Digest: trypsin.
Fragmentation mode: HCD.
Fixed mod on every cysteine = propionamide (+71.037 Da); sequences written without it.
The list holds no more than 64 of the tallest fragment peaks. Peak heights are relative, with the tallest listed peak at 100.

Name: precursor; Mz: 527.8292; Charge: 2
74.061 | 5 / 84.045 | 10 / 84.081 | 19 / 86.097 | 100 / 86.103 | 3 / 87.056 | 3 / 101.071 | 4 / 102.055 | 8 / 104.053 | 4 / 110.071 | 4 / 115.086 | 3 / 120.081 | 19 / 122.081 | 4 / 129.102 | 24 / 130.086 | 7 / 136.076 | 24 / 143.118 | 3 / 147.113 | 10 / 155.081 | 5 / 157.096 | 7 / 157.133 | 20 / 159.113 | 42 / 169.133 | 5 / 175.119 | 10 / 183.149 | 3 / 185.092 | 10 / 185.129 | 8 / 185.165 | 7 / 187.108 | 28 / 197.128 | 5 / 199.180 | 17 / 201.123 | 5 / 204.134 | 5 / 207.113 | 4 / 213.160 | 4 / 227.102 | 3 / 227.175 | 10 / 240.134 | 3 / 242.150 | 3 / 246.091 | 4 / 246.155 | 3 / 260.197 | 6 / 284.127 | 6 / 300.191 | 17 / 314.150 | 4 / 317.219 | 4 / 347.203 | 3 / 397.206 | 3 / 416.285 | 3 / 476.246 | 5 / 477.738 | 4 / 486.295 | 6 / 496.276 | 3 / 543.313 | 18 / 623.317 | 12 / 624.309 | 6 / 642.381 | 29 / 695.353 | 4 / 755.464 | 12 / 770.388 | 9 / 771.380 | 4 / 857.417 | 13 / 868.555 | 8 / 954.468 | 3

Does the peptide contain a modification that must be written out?
No, nothing to report.

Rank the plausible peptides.
SVIIVGPELK (0.99)

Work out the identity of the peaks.
y1	147.113
y2	260.197
y4	486.295
y5	543.313
y6	642.381
y7	755.464
y8	868.555
b2	187.108
b3	300.191
y1-H2O	129.102
y1-NH3	130.086
a2	159.113
int GP	155.081
int VG	157.096
int VI-CO	185.165
int II-CO	199.180
int VI	213.160
int PE	227.102
int II	227.175
int GPEL	397.206
imm. E-H2O	84.045
imm. K-NH3	84.081
imm. L/I	86.097
imm. E	102.055

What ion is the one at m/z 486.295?
m/z 486.295 is due to y4, that is, the last 4 residues (PELK), charge 1+.

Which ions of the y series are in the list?
y1, y2, y4, y5, y6, y7 and y8.